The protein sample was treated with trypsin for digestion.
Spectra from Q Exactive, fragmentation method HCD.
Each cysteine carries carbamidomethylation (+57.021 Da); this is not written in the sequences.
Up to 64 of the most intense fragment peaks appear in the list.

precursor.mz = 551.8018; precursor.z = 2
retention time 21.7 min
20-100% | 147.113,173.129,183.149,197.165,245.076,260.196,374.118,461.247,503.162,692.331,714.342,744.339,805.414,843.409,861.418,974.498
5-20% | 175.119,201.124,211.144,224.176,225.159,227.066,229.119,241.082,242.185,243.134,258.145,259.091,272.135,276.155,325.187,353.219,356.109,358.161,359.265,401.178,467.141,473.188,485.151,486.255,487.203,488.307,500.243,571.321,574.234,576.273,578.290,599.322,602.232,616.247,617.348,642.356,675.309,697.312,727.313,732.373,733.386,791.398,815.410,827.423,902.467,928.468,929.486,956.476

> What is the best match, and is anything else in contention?
KLEDEEVLK
Reliability: almost certain

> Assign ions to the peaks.
y1 = 147.113; y2 = 260.196; y3 = 359.265; y4 = 488.307; y5 = 617.348; y6 = 732.373; y7 = 861.418; y8 = 974.498; b2 = 242.185; b4 = 486.255; b6 = 744.339; b7 = 843.409; b2-H2O = 224.176; b2-NH3 = 225.159; b3-H2O = 353.219; b6-NH3 = 727.313; a7 = 815.410; int(EDE-H2O) = 356.109; int(LED) = 358.161; int(EDE) = 374.118; int(DEEV) = 473.188; int(LEDE) = 487.203; int(EDEE) = 503.162

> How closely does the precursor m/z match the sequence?
The error is -2.5 ppm, given a calculated m/z of 551.8032.